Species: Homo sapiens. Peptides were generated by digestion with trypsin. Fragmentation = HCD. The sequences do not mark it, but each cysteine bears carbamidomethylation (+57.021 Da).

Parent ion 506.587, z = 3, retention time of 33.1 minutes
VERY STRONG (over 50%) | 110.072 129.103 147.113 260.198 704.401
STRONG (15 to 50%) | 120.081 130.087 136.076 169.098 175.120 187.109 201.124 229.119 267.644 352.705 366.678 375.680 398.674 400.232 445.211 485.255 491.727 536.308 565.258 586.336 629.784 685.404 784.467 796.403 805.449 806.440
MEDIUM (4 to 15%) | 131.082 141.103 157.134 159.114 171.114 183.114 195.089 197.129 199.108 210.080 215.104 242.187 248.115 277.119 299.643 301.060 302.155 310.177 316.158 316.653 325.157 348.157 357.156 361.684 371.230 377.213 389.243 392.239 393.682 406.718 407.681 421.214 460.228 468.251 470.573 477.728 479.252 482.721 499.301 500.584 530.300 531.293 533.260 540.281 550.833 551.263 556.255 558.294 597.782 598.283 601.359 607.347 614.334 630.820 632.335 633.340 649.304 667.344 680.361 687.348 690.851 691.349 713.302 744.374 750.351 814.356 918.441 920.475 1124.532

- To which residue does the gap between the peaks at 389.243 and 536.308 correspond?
  Delta = 147.065; match: phenylalanine (F) (residue mass 147.068).

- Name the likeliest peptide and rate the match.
  HGAKGM(ox)DTPAFELK
P(correct): 99%

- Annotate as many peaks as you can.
    110.072 H immonium
  120.081 F immonium
  129.103 y1-H2O+
  130.087 y1-NH3+
  141.103 internal PA-CO
  147.113 y1+
  169.098 internal PA
  171.114 internal TP-CO
  195.089 b2+
  199.108 internal TP
  242.187 y2-H2O+
  248.115 b3-H2O+
  260.198 y2+
  277.119 internal FE
  299.643 b6++
  348.157 b7-H2O++
  352.705 y6++
  357.156 b7++
  371.230 y3-H2O+
  389.243 y3+
  398.674 b8-H2O++
  407.681 b8++
  445.211 internal PAFE
  482.721 b10-H2O++
  485.255 p-CH4SO+++
  491.727 b10++
  500.584 p-H2O+++
  536.308 y4+
  556.255 b11-H2O++
  558.294 internal PAFEL
  565.258 b11++
  598.283 b6+
  607.347 y5+
  629.784 b12++
  649.304 b7-CH4SO+
  690.851 y13++
  691.349 y13++ isotope
  704.401 y6+
  713.302 b7+
  750.351 b8-CH4SO+
  805.449 y7+
  814.356 b8+
  918.441 b10-CH4SO+
  920.475 y8+
  1124.532 y10+

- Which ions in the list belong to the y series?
  y1, y2, y3, y4, y5, y6, y7, y8, y10 and y13.

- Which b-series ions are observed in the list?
  b2, b6, b7, b8, b10, b11 and b12.

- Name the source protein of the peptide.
  Histidine--tRNA ligase, mitochondrial (HARS2, P49590), residues 88 to 101.